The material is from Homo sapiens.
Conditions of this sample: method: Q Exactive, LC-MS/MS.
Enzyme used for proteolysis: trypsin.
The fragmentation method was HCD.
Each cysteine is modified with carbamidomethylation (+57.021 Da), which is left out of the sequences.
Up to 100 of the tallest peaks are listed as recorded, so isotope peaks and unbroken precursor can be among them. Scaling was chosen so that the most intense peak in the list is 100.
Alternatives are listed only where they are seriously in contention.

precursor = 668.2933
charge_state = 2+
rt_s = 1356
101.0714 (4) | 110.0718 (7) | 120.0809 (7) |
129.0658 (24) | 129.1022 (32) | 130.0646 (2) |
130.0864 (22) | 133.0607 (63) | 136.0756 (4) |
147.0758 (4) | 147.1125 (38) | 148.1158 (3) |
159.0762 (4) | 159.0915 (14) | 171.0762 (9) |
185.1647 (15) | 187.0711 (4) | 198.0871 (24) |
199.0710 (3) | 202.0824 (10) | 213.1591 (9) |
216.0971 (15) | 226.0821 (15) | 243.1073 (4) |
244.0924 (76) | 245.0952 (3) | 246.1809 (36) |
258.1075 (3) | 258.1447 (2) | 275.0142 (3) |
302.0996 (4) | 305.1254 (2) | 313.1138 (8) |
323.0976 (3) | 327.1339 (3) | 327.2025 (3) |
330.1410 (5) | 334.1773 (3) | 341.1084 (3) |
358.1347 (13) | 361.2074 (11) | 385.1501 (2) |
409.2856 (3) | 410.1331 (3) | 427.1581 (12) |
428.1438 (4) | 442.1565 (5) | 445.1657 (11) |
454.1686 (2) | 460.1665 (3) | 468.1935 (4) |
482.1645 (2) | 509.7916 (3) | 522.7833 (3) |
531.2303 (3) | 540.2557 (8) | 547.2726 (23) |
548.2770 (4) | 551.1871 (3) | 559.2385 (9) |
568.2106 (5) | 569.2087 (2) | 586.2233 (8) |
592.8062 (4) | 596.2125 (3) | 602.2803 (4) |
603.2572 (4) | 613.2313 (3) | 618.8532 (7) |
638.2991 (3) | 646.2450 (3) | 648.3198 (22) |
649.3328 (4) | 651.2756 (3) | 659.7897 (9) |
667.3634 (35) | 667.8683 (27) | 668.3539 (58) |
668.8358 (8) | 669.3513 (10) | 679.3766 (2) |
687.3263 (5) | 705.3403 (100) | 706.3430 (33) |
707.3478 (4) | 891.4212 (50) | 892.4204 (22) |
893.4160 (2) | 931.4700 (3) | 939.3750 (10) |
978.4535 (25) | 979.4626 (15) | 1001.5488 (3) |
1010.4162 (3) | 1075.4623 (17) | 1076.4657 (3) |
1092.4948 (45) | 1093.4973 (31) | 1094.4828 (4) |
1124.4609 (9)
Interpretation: N(+0.98)QNSWGTGEDVK
Match probability: 75%
Could also be: NQ(+0.98)NSWGTGEDVK, probability 25%
From protein: Lamin-B1 (LMNB1, P20700) | Position in protein: 517-528 | Protein's organism: Homo sapiens
Identified fragments (top candidate):
* 101.0714 = immonium Q
* 129.1022 = y1-H2O
* 130.0864 = y1-NH3
* 147.1125 = y1
* 148.1158 = y1 iso1
* 159.0762 = int GT
* 159.0915 = immonium W
* 187.0711 = int GE
* 202.0824 = int NS
* 216.0971 = a2
* 226.0821 = b2-H2O
* 243.1073 = int QN
* 244.0924 = b2
* 245.0952 = b2 iso1
* 246.1809 = y2
* 302.0996 = int GED
* 330.1410 = a3
* 341.1084 = b3-NH3
* 358.1347 = b3
* 361.2074 = y3
* 427.1581 = b4-H2O
* 428.1438 = b4-NH3
* 445.1657 = b4
* 547.2726 = y5
* 548.2770 = y5 iso1
* 613.2313 = b5-H2O
* 648.3198 = y6
* 687.3263 = y7-H2O
* 705.3403 = y7
* 706.3430 = y7 iso1
* 707.3478 = y7 iso2
* 891.4212 = y8
* 892.4204 = y8 iso1
* 893.4160 = y8 iso2
* 978.4535 = y9
* 979.4626 = y9 iso1
* 1075.4623 = y10-NH3
* 1076.4657 = y10-NH3 iso1
* 1092.4948 = y10
* 1093.4973 = y10 iso1